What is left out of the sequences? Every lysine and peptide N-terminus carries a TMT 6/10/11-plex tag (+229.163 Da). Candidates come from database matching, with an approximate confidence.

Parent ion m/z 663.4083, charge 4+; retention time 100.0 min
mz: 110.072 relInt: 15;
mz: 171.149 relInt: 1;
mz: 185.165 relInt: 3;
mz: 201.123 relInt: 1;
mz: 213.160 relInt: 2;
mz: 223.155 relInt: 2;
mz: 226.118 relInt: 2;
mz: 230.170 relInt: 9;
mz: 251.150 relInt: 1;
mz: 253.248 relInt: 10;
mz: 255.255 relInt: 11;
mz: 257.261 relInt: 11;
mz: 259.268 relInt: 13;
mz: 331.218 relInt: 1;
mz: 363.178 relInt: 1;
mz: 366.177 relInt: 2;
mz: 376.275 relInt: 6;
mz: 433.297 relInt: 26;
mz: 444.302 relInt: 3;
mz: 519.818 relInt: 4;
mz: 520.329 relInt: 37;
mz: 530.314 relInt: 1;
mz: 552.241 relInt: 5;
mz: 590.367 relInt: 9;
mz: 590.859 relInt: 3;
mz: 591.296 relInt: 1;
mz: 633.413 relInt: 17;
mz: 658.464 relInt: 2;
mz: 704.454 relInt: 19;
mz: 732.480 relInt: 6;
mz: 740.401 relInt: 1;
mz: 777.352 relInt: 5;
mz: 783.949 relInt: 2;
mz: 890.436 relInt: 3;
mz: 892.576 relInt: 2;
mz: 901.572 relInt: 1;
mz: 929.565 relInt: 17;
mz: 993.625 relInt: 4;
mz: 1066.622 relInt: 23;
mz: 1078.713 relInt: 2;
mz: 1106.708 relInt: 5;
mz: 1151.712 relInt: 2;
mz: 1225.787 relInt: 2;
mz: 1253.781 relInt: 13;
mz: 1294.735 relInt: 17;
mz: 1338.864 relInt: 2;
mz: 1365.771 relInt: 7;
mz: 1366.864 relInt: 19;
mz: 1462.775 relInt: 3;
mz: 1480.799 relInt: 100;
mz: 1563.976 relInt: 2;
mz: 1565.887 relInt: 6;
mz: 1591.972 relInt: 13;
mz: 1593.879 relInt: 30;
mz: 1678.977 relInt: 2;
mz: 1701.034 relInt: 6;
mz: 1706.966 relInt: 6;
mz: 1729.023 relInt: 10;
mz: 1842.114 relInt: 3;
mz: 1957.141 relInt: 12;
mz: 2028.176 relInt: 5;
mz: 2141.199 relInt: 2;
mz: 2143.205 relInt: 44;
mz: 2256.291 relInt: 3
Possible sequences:
1) TIFLPQHIDADLILVVLSGK (0.99)
Mods: only the fixed ones | Calculated monoisotopic mass: 2649.5875 Da | Precursor mass error: +6.3 ppm | Intensity explained: 62% | Specificity: one end was not made by the enzyme | Stretches of unproven order: F3-L4, P5-Q6, I8-D9, L14-V15
Peaks accounted for: 376.275 -> y(1) +K, 433.297 -> y(2) +G, 520.329 -> y(3) +S, 633.413 -> y(4) +L, 732.480 -> y(5) +V, 331.218 -> b(1) +T, 444.302 -> b(2) +I, 704.454 -> b(4) +FL, 929.565 -> b(6) +PQ, 1066.622 -> b(7) +H, 1294.735 -> b(9) +ID, 1365.771 -> b(10) +A, 1480.799 -> b(11) +D, 1593.879 -> b(12) +L, 1706.966 -> b(13) +I, 1338.864 -> y(11)-H2O, 1462.775 -> b(11)-H2O, 901.572 -> a(6), 1565.887 -> a(12), 1678.977 -> a(13), 185.165 -> LV-CO internal, 201.123 -> LS internal, 213.160 -> LV internal, 223.155 -> HI-CO internal, 226.118 -> PQ internal, 251.150 -> HI internal, 363.178 -> PQH internal, 366.177 -> HID internal, 110.072 -> immonium H, 230.170 -> cleaved tag

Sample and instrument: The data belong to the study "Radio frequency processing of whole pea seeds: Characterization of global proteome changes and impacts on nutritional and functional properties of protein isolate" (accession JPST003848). Sample from Lathyrus oleraceus subsp. oleraceus. Recorded for this sample: material: seed protein isolate. Proteolytic enzyme: trypsin. The measurements were made on Q Exactive.